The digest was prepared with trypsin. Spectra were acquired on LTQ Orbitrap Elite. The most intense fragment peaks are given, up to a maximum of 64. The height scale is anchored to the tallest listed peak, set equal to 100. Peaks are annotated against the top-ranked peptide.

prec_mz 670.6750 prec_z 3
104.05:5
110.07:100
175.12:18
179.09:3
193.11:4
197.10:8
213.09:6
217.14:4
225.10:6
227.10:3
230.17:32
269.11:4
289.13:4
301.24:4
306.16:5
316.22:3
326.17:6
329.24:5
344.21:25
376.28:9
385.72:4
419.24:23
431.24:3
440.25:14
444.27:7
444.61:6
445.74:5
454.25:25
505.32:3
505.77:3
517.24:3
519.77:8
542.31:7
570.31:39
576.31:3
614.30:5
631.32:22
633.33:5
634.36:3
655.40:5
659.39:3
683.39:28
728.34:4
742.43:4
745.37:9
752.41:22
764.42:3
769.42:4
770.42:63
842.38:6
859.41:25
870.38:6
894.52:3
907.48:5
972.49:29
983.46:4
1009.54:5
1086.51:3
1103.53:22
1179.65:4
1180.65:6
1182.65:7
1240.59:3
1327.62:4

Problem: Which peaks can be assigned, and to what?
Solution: y1 at 175.12; y2 at 306.16; y3 at 419.24; y5 at 631.32; y6 at 745.37; y7 at 859.41; y8 at 972.49; y9 at 1103.53; y10 at 1240.59; y11 at 1327.62; b1 at 344.21; b3 at 570.31; b4 at 683.39; b5 at 770.42; b6 at 907.48; b6^2 at 454.25; b7^2 at 519.77; b8^2 at 576.31; b9^2 at 633.33; y2-NH3 at 289.13; y4-NH3 at 517.24; y5-NH3 at 614.30; y6-NH3 at 728.34; y7-NH3 at 842.38; y9-NH3 at 1086.51; b5-H2O at 752.41; a1 at 316.22; a3 at 542.31; a4 at 655.40; a5 at 742.43; internal SH-CO at 197.10; internal PD at 213.09; internal SH at 225.10; internal PE at 227.10; internal HM at 269.11; internal PDI at 326.17; immonium M at 104.05; immonium H at 110.07; intact tag at 230.17

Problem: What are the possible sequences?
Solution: (tmt)-NPEISHMLNNPDIMR
Certainty: 99%

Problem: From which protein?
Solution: Ubiquilin 1 (Ubqln1, A0A140TAI1), residues 239 to 253.